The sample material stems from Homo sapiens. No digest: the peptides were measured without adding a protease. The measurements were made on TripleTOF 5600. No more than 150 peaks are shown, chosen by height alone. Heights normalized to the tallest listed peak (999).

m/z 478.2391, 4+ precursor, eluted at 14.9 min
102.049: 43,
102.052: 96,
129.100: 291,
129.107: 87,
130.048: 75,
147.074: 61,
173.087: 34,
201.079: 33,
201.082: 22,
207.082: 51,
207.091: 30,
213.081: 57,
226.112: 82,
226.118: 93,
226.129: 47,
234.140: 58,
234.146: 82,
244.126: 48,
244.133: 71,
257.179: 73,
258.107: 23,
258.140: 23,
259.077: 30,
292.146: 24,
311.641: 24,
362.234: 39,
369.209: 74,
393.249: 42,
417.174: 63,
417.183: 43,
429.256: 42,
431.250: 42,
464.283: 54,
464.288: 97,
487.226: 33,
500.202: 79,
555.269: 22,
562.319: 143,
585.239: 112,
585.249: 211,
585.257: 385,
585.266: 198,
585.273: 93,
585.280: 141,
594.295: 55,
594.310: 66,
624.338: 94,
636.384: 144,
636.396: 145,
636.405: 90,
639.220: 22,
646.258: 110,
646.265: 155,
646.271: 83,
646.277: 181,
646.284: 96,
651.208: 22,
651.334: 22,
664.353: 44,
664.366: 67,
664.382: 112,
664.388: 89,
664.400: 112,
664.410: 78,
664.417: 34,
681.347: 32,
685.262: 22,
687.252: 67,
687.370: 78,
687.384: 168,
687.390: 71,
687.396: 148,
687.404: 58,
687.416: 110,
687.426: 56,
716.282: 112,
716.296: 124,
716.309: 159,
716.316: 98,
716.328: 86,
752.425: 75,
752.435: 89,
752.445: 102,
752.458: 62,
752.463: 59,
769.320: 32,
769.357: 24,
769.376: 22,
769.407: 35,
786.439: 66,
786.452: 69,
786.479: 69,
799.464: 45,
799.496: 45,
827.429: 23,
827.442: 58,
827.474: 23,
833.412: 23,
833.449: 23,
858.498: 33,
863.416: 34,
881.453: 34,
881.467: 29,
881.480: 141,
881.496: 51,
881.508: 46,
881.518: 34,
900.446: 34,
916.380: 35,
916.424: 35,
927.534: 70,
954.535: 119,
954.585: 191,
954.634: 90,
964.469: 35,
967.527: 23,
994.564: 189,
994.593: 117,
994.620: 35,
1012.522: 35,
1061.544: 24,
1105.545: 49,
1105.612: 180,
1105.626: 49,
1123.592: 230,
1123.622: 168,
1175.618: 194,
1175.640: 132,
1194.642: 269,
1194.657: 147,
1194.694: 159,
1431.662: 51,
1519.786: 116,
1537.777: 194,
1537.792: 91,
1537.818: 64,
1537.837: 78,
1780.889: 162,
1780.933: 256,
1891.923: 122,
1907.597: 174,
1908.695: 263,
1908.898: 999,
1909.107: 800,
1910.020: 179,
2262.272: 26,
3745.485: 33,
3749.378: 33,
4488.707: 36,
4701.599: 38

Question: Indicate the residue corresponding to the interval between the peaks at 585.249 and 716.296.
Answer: The gap comes to 131.047. The residue that fits is methionine (M), residue mass 131.040.

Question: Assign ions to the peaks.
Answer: y(1)-H2O = 129.100 | b(1) = 130.048 | y(2) = 234.146 | b(5) = 585.249 | y(15)+++ = 594.295 | y(5) = 624.338 | b(6) = 716.296 | y(6) = 752.435 | b(7)-H2O = 769.320 | y(13)++ = 769.376 | y(7) = 881.480 | b(8) = 916.380 | y(8) = 994.564 | y(9)-H2O = 1105.612 | y(9) = 1123.592 | y(10) = 1194.642 | y(13) = 1537.777 | y(15) = 1780.889

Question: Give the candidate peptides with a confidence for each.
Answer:
1. [Acetyl]-SDKPDMAEIEKFDKSK [99%]